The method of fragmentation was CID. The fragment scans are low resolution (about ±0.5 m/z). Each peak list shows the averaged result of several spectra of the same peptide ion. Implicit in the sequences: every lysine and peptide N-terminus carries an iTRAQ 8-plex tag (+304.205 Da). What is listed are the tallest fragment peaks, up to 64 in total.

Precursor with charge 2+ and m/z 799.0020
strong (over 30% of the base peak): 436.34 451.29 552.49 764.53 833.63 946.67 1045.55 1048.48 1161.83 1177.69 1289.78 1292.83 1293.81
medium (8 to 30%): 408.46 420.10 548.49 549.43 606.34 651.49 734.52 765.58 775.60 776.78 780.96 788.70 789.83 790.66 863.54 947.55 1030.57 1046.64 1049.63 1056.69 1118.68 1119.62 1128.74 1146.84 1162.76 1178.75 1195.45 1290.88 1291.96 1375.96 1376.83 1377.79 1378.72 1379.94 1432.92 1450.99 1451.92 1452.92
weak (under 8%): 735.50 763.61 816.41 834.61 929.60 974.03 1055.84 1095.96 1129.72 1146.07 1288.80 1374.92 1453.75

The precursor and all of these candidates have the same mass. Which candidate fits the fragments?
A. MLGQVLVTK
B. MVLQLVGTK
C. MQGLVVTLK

A, MLGQVLVTK. Matched b and y fragment ions: 15 for A, 7 for B and 8 for C.

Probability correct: 99%
Fragment annotation: y1 at 451.29, y2 at 552.49, y3 at 651.49, y4 at 764.53, y5 at 863.54, y7 at 1048.48, y8 at 1161.83, b1 at 436.34, b2 at 549.43, b3 at 606.34, b4 at 734.52, b5 at 833.63, b6 at 946.67, b7 at 1045.55, b8 at 1146.84, b5-NH3 at 816.41, b6-NH3 at 929.60, b8-H2O at 1128.74, a1 at 408.46, b4 13C at 735.50, y4 13C at 765.58, b5 13C at 834.61, b6 13C at 947.55, b7 13C at 1046.64, y7 13C at 1049.63, y8 13C at 1162.76